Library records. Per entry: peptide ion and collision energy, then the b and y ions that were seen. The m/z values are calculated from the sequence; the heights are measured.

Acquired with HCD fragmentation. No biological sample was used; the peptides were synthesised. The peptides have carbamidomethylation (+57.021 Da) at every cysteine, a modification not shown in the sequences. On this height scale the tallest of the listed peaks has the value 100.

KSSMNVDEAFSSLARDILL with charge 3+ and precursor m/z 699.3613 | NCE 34
869.907;100 [b16++]
132.102;86 [y1]
245.186;64 [y2]
700.435;51 [y6]
926.449;49 [b17++]
962.425;44 [b9]
987.583;30 [y9]
891.388;23 [b8]
900.551;23 [y8]
762.345;17 [b7]
813.519;16 [y7]
982.991;16 [b18++]
647.318;15 [b6]
446.197;12 [b8++]
629.398;12 [y5]
481.716;9 [b9++]
548.250;9 [b5]
216.134;6 [b2]
1109.493;6 [b10]
381.676;5 [b7++]
434.207;5 [b4]
598.766;5 [b11++]
812.393;5 [b15++]
1134.652;5 [y10]
303.166;3 [b3]
555.250;3 [b10++]
984.491;2 [y18++]
324.163;1 [b6++]

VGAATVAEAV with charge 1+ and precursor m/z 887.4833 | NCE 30
400.219;100 [b5]
299.171;56 [b4]
499.287;51 [b6]
228.134;44 [b3]
570.325;28 [b7]
699.367;28 [b8]
770.404;15 [b9]
157.097;10 [b2]
318.166;10 [y3]
788.415;10 [y9]
118.086;8 [y1]
189.123;8 [y2]

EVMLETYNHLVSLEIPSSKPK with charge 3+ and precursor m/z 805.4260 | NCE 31
643.377;100 [y6]
229.118;54 [b2]
1085.620;35 [y10]
971.518;28 [y17++]
244.166;25 [y2]
1093.580;24 [y19++]
322.192;21 [y6++]
1028.060;21 [y18++]
360.159;19 [b3]
756.461;19 [y7]
885.504;17 [y8]
906.996;16 [y16++]
1184.688;15 [y11]
546.325;11 [y5]
1297.773;11 [y12]
147.113;10 [y1]
717.919;8 [y13++]
856.473;4 [y15++]
1329.651;4 [b11]
372.261;3 [y3]
615.795;3 [b10++]
459.293;2 [y4]
473.243;2 [b4]

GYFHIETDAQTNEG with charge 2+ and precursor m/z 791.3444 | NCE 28
1162.516;100 [b10]
1034.458;78 [b9]
963.421;60 [b8]
753.828;53 [b13++]
618.303;47 [b5]
747.346;40 [b6]
632.286;32 [b11++]
505.219;30 [b4]
1263.564;25 [b11]
319.125;23 [y3]
581.762;23 [b10++]
420.173;20 [y4]
517.733;17 [b9++]
205.082;16 [y2]

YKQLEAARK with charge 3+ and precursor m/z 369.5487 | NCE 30
445.288;100 [y4]
574.331;46 [y5]
472.288;37 [y8++]
374.251;35 [y3]
420.224;29 [b3]
687.415;27 [y6]
223.148;20 [y4++]
292.166;20 [b2]
147.113;14 [y1]
815.473;13 [y7]
408.240;12 [y7++]
303.214;7 [y2]
344.211;6 [y6++]
533.308;6 [b4]
187.629;2 [y3++]
331.679;2 [b5++]
662.351;2 [b5]

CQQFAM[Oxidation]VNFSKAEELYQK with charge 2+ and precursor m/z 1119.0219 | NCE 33
417.155;100 [b3]
289.096;85 [b2]
564.224;38 [b4]
880.441;38 [y7]
438.235;37 [y3]
275.171;32 [y2]
1095.568;28 [y9]
635.261;24 [b5]
551.319;20 [y4]
680.361;20 [y5]
782.296;15 [b6]
1455.748;15 [y12]
1008.536;10 [y8]
809.404;9 [y6]
1242.636;9 [y10]
147.113;8 [y1]
1673.820;7 [y14]
910.948;6 [y15++]
1602.783;6 [y13]

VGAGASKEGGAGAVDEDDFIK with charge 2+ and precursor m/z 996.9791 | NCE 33
1293.596;100 [y13]
147.113;67 [y1]
766.362;67 [y6]
260.197;60 [y2]
1422.638;55 [y14]
881.389;53 [y7]
700.362;45 [b8]
407.265;43 [y3]
1013.501;42 [b13]
571.320;39 [b7]
1112.569;39 [b14]
522.292;38 [y4]
885.442;37 [b11]
883.416;32 [y18++]
918.934;30 [y19++]
1236.574;30 [y12]
775.870;19 [y15++]
637.319;18 [y5]
1108.516;18 [y10]
980.457;17 [y8]
814.405;16 [b10]
819.386;16 [y16++]
947.445;16 [y20++]
1227.596;15 [b15]
1550.733;15 [y15]
793.850;14 [b18++]
1179.553;14 [y11]
757.384;13 [b9]
443.225;12 [b6]
285.156;11 [b4]
1051.494;11 [y9]
867.384;10 [b19++]
157.097;9 [b2]
356.193;8 [b5]

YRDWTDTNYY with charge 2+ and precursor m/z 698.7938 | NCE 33
1052.443;100 [b8]
837.353;55 [b6]
182.081;26 [y1]
345.145;26 [y2]
938.400;20 [b7]
722.326;16 [b5]
435.199;11 [b3]
608.257;11 [b9++]
621.278;11 [b4]
1215.506;9 [b9]
320.172;5 [b2]
469.704;4 [b7++]
419.180;2 [b6++]
526.725;2 [b8++]
361.666;1 [b5++]

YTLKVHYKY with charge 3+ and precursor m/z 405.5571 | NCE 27
526.300;100 [y8++]
475.777;58 [y7++]
182.081;42 [y1]
237.123;27 [y3++]
709.367;23 [y5]
837.462;23 [y6]
419.235;21 [y6++]
610.298;19 [y4]
473.239;17 [y3]
310.176;15 [y2]
517.295;12 [b8++]
742.425;10 [b6]
265.118;8 [b2]
506.297;8 [b4]
305.653;4 [y4++]